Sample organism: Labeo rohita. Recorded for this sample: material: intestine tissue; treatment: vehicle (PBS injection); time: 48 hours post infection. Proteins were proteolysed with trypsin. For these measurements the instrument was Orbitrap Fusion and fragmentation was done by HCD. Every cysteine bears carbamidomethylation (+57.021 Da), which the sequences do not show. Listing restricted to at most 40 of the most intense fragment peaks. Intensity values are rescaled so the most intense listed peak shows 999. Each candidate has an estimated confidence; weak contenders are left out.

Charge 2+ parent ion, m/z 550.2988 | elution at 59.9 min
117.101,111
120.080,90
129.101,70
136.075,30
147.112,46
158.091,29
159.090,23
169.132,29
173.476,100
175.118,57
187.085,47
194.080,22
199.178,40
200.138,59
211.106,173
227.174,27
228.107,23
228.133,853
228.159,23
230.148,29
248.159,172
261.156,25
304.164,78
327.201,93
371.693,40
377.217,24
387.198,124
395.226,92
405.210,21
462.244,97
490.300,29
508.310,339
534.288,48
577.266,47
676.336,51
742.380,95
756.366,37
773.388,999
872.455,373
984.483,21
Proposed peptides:
1. VQVPVDWTR: 99%
Mass error: +0.8 ppm; Explained intensity: 64%; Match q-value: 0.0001; Precursor neutral mass: 1098.583 Da; Residues the ladder does not order: V1-Q2, W7-T8
Peak assignments:
117.101,111 [?]
120.080,90 [?]
129.101,70 [?]
136.075,30 [?]
147.112,46 [?]
158.091,29 [y1-17]
159.090,23 [imm. W]
169.132,29 [?]
173.476,100 [?]
175.118,57 [y1]
187.085,47 [?]
194.080,22 [?]
199.178,40 [?]
200.138,59 [a2]
211.106,173 [b2-17]
227.174,27 [?]
228.107,23 [?]
228.133,853 [b2]
228.159,23 [?]
230.148,29 [?]
248.159,172 [?]
261.156,25 [?]
304.164,78 [?]
327.201,93 [b3]
371.693,40 [?]
377.217,24 [?]
387.198,124 [y6^2]
395.226,92 [?]
405.210,21 [?]
462.244,97 [y3]
490.300,29 [?]
508.310,339 [?]
534.288,48 [?]
577.266,47 [y4]
676.336,51 [y5]
742.380,95 [?]
756.366,37 [y6-17]
773.388,999 [y6]
872.455,373 [y7]
984.483,21 [?]